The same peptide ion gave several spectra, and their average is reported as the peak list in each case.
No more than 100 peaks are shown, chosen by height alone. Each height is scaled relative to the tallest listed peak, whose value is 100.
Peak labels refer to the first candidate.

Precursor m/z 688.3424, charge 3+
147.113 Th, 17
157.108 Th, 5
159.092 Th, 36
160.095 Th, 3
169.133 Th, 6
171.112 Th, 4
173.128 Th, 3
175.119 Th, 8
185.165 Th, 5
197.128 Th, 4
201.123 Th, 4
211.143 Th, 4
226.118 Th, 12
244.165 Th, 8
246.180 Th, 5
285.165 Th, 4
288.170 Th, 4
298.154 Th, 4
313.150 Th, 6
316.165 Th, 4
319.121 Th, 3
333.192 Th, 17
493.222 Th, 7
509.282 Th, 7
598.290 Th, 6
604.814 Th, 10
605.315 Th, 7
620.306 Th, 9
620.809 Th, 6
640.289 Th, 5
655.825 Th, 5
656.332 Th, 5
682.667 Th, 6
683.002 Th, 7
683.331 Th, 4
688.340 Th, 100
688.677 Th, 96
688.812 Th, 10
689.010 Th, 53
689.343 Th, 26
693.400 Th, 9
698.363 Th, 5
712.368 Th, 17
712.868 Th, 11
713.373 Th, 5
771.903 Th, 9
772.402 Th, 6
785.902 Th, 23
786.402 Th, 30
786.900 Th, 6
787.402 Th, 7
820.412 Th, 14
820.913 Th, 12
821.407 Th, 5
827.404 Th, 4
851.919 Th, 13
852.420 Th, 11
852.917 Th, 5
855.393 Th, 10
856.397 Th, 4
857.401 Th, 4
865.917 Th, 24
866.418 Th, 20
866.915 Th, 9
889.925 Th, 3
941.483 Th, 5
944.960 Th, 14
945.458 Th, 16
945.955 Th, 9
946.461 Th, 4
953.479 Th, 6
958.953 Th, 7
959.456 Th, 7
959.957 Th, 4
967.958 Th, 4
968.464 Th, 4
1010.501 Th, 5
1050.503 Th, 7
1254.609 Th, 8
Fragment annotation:
688.340: prec³⁺
688.677: prec³⁺ isotope
689.010: prec³⁺ 2nd isotope
159.092: immonium W
786.402: b(13)²⁺ isotope
689.343: prec³⁺ 3rd isotope
865.917: b(14)²⁺
785.902: b(13)²⁺
866.418: b(14)²⁺ isotope
147.113: y(1)
712.368: b(12)²⁺
333.192: y(2)
945.458: y(15)-H2O²⁺ isotope
944.960: y(15)-H2O²⁺
226.118: int. QP
712.868: b(12)²⁺ isotope
604.814: y(9)²⁺
855.393: b(7)
620.306: b(10)²⁺
866.915: b(14)²⁺ 2nd isotope
945.955: y(15)-H2O²⁺ 2nd isotope
493.222: y(3)
959.456: b(15)²⁺ isotope
958.953: b(15)²⁺
787.402: b(13)²⁺ 3rd isotope
683.002: prec-NH3³⁺ isotope
605.315: y(9)²⁺ isotope
682.667: prec-NH3³⁺
786.900: b(13)²⁺ 2nd isotope
313.150: int. QPS
598.290: b(5)
620.809: b(10)²⁺ isotope
655.825: b(11)²⁺
713.373: b(12)²⁺ 2nd isotope
656.332: b(11)²⁺ isotope
640.289: y(4)
946.461: y(15)-H2O²⁺ 3rd isotope
316.165: y(2)-NH3
683.331: prec-NH3³⁺ 2nd isotope
827.404: a(7)
856.397: b(7) isotope
857.401: b(7) 2nd isotope
285.165: b(2)
959.957: b(15)²⁺ 2nd isotope
889.925: y(14)²⁺
160.095: immonium W isotope
Possible identities:
  RQPSEQELRDALFC[+57.0215]WK, 0.99
Species: Escherichia coli

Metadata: Species of origin: Escherichia coli. The experiment used HCD for fragmentation.